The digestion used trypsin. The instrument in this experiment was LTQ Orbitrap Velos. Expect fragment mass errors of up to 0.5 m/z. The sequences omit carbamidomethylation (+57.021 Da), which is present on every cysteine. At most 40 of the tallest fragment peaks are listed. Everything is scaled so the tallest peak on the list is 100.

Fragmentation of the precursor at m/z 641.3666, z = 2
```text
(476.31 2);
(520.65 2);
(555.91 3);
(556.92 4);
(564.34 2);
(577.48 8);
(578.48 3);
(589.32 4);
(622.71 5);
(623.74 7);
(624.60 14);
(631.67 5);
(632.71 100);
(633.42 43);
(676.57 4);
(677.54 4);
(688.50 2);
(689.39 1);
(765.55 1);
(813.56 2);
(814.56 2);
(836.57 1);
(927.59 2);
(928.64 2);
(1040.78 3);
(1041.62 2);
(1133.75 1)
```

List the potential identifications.
QLLNHVTTLSR
Probability correct: 99%
Runners-up: n/a

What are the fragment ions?
632.71 (p-H2O++), 577.48 (y5), 589.32 (b5-NH3), 676.57 (y6), 1040.78 (y9), 927.59 (y8), 813.56 (y7), 688.50 (b6-NH3), 1041.62 (y9 isotope), 928.64 (y8 isotope), 476.31 (y4), 689.39 (b6-NH3 isotope)

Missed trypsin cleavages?
None present.